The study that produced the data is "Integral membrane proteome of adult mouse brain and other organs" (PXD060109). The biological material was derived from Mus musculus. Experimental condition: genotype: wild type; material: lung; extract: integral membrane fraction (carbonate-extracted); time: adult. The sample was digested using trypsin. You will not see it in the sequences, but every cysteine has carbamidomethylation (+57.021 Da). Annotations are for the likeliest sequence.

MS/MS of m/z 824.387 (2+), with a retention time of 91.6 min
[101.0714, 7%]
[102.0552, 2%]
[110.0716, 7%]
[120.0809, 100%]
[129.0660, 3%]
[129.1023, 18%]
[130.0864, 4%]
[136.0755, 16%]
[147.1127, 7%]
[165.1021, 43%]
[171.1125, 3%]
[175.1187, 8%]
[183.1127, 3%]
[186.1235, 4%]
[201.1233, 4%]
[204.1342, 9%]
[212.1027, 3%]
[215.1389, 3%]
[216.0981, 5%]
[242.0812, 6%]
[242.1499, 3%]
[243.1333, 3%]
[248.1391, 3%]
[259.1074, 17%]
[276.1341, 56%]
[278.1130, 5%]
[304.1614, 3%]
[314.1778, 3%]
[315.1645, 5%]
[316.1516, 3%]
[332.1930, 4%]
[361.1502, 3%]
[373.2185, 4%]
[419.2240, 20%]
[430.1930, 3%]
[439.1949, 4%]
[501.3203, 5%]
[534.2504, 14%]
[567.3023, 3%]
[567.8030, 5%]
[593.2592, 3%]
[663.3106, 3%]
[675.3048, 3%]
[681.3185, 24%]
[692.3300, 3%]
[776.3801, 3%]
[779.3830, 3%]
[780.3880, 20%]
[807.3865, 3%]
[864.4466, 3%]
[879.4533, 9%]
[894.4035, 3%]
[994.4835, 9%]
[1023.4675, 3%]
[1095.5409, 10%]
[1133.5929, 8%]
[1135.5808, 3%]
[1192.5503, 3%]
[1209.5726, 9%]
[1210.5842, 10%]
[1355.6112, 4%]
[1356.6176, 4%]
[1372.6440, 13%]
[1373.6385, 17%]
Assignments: 101.0714: Imm-Q, 120.0809: Imm-F, 129.1023: y1-H2O+, 130.0864: y1-NH3+, 136.0755: Imm-Y, 147.1127: y1+, 186.1235: y2-H2O+, 204.1342: y2+, 216.0981: internal-NT, 248.1391: a2+, 259.1074: b2-NH3+, 276.1341: b2+, 278.1130: internal-YN, 315.1645: y3-NH3+, 316.1516: internal-TDV, 332.1930: y3+, 419.2240: y4+, 430.1930: internal-NTDV, 439.1949: b3+, 534.2504: y5+, 663.3106: y6-H2O+, 681.3185: y6+, 780.3880: y7+, 879.4533: y8+, 994.4835: y9+, 1095.5409: y10+, 1192.5503: y11-NH3+, 1209.5726: y11+, 1210.5842: y11+ isotope, 1355.6112: y12-NH3+, 1356.6176: y12-NH3+ isotope, 1372.6440: y12+, 1373.6385: y12+ isotope
Candidate: FQYNTDVVFDSQGK [0.99]
Mods: none
Share of listed intensity explained: 74%
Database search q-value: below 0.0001
Species: Mus musculus
Residues the ladder does not order: F1-Q2